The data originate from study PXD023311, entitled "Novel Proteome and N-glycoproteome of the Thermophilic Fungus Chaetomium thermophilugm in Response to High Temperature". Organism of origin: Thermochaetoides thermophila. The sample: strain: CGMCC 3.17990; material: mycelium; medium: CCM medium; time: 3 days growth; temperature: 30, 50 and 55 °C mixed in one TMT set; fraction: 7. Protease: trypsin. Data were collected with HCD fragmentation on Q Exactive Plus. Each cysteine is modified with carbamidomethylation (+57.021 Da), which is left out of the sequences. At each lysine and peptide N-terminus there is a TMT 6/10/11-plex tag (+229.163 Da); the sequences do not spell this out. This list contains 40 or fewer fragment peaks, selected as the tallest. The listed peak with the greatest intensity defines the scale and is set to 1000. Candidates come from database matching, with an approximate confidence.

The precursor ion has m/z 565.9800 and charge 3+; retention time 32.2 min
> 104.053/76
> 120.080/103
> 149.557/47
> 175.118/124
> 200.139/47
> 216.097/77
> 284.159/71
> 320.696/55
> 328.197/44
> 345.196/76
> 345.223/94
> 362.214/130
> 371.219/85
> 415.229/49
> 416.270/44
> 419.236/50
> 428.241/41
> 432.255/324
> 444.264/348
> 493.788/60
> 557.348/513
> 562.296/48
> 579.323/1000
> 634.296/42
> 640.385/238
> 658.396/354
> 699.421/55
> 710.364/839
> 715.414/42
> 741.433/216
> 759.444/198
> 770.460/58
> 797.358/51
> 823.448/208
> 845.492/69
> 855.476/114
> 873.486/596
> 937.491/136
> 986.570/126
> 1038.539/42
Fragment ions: 175.118 y1 +R, 345.223 y3 +GL, 432.255 y4 +S, 579.323 y5 +F, 710.364 y6 +M, 823.448 y7 +L, 937.491 y8 +N, 1038.539 y9 +T, 345.196 b1 +D, 444.264 b2 +V, 557.348 b3 +L, 658.396 b4 +T, 759.444 b5 +T, 873.486 b6 +N, 986.570 b7 +L, 328.197 y3-NH3, 415.229 y4-NH3, 562.296 y5-NH3, 640.385 b4-H2O, 741.433 b5-H2O, 855.476 b6-H2O, 416.270 a2, 845.492 a6, 216.097 TN internal, 104.053 immonium M, 120.080 immonium F
Suggested sequence: DVLTTNLMFSGLR
Certainty: 99%
Theoretical neutral mass: 1694.9228 Da; Matched intensity: 88%; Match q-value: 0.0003; Residues the ladder does not order: G11-L12
Probably co-isolated: VAAVEAMYADMAAR [z=3] - 634.296 y6, 699.421 b5, 770.460 b6, 797.358 y7